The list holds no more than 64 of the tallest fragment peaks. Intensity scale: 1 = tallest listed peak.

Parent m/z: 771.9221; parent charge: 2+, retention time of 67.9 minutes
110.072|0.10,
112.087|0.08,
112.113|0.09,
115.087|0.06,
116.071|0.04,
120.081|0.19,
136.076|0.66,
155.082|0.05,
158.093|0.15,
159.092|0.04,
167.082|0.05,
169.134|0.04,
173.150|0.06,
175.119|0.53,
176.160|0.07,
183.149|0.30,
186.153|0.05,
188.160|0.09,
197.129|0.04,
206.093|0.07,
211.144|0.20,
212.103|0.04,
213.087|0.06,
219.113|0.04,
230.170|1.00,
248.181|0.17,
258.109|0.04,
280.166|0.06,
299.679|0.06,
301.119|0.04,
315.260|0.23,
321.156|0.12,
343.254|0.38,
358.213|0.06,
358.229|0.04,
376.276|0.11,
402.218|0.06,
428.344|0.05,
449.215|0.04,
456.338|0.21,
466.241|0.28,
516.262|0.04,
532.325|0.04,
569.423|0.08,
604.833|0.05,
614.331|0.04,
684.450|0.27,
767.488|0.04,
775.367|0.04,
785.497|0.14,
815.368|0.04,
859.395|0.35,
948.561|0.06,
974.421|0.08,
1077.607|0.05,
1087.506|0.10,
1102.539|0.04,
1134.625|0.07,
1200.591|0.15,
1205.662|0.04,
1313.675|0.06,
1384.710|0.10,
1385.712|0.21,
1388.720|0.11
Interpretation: [TMT6plex]-LLLDTYEGAYR (firm, 99%)
PTMs: a TMT 6/10/11-plex tag on the N-terminus
Formula: C68[13C]4H112N15[15N]O21
Monoisotopic mass: 1541.8292 Da
Explained intensity: 63%
Cleavages seen: 10 of 10
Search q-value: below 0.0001
Identified fragments: 175.12 (y1), 466.24 (y4), 859.40 (y7), 974.42 (y8), 1087.51 (y9), 1200.59 (y10), 343.25 (b1), 456.34 (b2), 569.42 (b3), 684.45 (b4), 785.50 (b5), 948.56 (b6), 1077.61 (b7), 1134.63 (b8), 1205.66 (b9), 158.09 (y1-NH3), 321.16 (y2-NH3), 449.22 (y4-NH3), 767.49 (b5-H2O), 315.26 (a1), 428.34 (a2), 258.11 (int(EGA)), 112.09 (imm. R-NH3), 136.08 (imm. Y), 230.17 (intact tag)

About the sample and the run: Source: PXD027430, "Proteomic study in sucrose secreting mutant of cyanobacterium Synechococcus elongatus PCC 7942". The sample derives from Synechococcus elongatus PCC 7942 = FACHB-805. Recorded for this sample: strain: PCC 7942. Proteolysis: trypsin. Run on Q Exactive HF.